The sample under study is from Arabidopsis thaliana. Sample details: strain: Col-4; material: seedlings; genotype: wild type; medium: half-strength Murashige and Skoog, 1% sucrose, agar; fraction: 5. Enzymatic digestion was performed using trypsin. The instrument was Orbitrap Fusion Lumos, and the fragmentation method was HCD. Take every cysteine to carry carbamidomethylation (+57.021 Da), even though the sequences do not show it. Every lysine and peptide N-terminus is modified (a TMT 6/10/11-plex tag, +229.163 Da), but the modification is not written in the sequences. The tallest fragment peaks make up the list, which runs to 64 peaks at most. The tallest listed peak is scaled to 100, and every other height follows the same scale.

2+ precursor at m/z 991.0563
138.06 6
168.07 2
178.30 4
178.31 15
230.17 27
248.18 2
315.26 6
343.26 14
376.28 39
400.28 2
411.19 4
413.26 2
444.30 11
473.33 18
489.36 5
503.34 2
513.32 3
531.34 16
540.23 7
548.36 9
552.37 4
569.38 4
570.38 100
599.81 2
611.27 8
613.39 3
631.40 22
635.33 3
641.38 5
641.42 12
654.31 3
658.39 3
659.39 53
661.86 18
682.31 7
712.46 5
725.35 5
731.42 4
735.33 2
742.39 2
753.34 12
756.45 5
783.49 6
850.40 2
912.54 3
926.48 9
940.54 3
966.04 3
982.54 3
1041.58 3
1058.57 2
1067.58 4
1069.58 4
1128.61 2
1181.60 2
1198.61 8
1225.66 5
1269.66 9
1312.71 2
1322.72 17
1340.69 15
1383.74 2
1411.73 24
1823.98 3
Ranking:
- LTSQPPSEEAAAPPK (firm)
Modified residues: only the fixed ones; Calculated mass: 1980.0934 Da; Error: +2.4 ppm; Matched intensity: 80%; Bond coverage: 14 of 14; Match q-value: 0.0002; Neutral mass: 1980.098 Da
Fragment matches: 230.17 [tag ion]; 315.26 [a1]; 343.26 [b1]; 376.28 [y1]; 411.19 [int(PPSE)]; 444.30 [b2]; 473.33 [y2]; 503.34 [a3]; 513.32 [b3-H2O]; 531.34 [b3]; 540.23 [int(PPSEE)]; 552.37 [y3-H2O]; 570.38 [y3]; 611.27 [int(PPSEEA)]; 631.40 [a4]; 641.38 [b4-H2O]; 641.42 [y4]; 659.39 [b4]; 661.86 [y11 2+]; 712.46 [y5]; 756.45 [b5]; 783.49 [y6]; 912.54 [y7]; 940.54 [b7]; 982.54 [parent-NH3 2+]; 1041.58 [y8]; 1069.58 [b8]; 1128.61 [y9]; 1181.60 [b9-NH3]; 1198.61 [b9]; 1225.66 [y10]; 1269.66 [b10]; 1312.71 [a11]; 1322.72 [y11]; 1340.69 [b11]; 1383.74 [a12]; 1411.73 [b12]